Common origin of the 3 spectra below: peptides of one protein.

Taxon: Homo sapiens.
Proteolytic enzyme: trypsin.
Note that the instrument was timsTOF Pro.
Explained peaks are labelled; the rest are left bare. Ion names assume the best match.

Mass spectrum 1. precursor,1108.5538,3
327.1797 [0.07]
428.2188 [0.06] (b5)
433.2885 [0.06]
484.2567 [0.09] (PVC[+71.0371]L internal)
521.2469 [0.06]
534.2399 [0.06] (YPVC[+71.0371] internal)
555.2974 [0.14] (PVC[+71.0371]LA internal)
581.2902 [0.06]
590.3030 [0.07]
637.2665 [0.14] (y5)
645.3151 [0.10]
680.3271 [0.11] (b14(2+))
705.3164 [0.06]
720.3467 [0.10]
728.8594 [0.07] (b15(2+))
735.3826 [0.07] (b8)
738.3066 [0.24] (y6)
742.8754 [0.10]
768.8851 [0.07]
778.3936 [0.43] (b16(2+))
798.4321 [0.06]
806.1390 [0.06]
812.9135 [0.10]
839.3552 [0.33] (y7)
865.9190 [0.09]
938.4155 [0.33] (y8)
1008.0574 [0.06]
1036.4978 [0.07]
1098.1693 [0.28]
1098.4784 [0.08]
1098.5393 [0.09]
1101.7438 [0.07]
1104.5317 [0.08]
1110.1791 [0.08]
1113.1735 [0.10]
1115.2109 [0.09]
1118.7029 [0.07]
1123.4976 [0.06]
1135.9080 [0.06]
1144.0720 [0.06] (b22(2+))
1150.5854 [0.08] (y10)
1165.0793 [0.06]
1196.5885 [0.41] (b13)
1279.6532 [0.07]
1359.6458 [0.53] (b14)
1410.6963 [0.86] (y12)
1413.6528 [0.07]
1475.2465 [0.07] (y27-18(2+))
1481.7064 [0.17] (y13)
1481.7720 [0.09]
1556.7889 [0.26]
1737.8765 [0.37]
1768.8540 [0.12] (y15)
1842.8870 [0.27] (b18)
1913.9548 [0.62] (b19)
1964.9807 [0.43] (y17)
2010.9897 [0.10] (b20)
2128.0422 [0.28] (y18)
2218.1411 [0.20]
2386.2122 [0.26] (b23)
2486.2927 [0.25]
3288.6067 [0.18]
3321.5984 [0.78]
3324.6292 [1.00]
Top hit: ATPSAGHLSSSSIYPVC[+71.0371]LAPYLVVTTC[+71.0371]SDNK (confidence 99%)

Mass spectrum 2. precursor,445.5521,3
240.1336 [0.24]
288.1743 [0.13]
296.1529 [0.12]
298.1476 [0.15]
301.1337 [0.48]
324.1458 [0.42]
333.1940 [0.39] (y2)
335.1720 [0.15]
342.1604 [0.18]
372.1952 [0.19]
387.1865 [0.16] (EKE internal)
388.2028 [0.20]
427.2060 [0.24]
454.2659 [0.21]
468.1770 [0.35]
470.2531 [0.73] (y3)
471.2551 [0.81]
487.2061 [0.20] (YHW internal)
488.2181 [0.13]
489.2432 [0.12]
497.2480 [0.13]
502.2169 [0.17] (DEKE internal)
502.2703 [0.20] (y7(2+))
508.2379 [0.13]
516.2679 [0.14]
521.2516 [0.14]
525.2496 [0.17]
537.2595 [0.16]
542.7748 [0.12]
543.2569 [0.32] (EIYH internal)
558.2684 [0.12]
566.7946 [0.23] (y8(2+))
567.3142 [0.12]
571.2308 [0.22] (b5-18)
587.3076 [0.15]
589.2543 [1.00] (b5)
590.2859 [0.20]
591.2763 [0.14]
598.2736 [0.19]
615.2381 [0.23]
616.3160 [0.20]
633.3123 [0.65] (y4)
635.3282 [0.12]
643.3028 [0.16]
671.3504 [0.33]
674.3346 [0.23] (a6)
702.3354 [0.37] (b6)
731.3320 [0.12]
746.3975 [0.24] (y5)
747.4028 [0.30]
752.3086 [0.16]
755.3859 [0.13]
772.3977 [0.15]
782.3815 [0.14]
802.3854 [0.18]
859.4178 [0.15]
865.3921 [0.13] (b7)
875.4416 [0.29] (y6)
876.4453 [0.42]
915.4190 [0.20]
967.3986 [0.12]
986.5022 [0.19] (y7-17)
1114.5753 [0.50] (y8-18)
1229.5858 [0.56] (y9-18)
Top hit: SDEKEIYHWK (confidence 99%)

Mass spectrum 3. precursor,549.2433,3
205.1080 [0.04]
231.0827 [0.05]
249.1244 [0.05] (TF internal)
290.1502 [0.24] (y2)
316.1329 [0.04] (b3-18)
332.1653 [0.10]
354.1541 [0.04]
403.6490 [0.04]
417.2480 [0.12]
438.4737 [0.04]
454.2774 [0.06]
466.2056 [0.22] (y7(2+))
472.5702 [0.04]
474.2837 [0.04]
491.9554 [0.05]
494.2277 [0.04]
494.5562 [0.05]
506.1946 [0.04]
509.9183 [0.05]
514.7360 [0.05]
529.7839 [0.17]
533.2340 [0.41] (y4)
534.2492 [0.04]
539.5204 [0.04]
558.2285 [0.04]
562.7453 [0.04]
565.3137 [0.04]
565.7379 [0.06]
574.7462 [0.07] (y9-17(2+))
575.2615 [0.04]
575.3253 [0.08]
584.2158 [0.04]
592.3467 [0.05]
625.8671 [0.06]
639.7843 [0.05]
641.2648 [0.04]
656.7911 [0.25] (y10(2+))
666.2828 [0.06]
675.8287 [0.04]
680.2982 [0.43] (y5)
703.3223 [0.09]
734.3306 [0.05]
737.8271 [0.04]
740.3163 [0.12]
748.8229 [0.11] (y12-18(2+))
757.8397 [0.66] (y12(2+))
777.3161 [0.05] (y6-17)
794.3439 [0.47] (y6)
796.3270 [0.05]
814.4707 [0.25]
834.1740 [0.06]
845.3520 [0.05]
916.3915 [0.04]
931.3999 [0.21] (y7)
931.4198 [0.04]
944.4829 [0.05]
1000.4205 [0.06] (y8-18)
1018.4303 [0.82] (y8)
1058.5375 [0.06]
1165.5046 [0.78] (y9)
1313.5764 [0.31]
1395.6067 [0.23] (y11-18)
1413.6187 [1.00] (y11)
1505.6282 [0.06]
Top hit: MTTFFSHNFNEDR (confidence 99%)

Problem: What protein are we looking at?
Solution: DmX-like protein 2 (DMXL2, Q8TDJ6).